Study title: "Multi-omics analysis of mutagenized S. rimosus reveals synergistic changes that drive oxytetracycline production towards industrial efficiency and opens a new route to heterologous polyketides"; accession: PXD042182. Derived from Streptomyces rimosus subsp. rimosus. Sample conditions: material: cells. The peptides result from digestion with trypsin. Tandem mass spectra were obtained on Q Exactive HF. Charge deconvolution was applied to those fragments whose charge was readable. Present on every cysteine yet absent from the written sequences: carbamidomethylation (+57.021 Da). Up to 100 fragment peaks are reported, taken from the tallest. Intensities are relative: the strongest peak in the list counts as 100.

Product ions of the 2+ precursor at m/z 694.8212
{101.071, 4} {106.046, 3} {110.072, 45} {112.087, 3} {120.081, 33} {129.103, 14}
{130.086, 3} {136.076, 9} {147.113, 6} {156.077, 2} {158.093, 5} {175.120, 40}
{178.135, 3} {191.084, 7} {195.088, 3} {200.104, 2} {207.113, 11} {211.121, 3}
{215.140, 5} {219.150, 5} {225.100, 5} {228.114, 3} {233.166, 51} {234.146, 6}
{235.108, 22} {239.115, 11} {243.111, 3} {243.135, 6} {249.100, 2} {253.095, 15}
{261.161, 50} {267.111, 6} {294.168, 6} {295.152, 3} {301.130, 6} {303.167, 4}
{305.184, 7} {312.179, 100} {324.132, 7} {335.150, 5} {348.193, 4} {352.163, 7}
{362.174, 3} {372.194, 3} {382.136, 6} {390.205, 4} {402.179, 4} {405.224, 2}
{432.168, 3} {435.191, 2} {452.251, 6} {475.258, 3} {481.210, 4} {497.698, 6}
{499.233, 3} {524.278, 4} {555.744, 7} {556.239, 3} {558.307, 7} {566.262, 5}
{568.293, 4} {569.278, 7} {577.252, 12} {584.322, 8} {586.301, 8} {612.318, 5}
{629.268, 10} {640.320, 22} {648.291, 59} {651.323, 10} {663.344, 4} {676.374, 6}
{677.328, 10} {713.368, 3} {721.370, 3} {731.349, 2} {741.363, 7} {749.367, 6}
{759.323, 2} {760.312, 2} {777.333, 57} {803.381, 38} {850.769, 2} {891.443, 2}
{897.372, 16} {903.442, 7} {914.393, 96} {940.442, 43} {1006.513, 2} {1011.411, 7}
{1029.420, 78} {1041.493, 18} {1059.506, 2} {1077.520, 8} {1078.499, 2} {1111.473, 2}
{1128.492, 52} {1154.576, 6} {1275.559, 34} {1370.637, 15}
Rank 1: LFVDHEAQNCR, confident
Modifications: only the fixed ones | Monoisotopic mass: 1387.6303 Da | Precursor error: -1.8 ppm | Matched intensity: 59% | Protein: FeS cluster assembly protein SufD (sufD, A0ABY3Z9H1) | Residues: 255-265 | Protein's organism: Streptomyces rimosus | Observed mass: 1387.628 Da | Stretches of unproven order: Q8-N9
Fragment annotation: 101.071: imm Q | 110.072: imm H | 112.087: imm R-NH3 | 120.081: imm F | 158.093: y1-NH3 | 175.120: y1 | 200.104: internal AQ | 225.100: internal DH-CO | 233.166: a2 | 239.115: internal HE-CO | 243.111: internal QN | 249.100: internal HE-H2O | 253.095: internal DH | 261.161: b2 | 267.111: internal HE | 335.150: y2 | 352.163: internal VDH | 362.174: b6-H2O(2+) | 382.136: internal DHE | 432.168: y3-NH3 | 475.258: b4 | 499.233: internal FVDH | 555.744: y9-H2O(2+) | 556.239: y9-NH3(2+) | 577.252: y4 | 584.322: a5 | 612.318: b5 | 648.291: y5 | 713.368: a6 | 741.363: b6 | 759.323: y6-H2O | 760.312: y6-NH3 | 777.333: y6 | 897.372: y7-NH3 | 914.393: y7 | 1011.411: y8-H2O | 1029.420: y8 | 1111.473: y9-NH3 | 1128.492: y9 | 1275.559: y10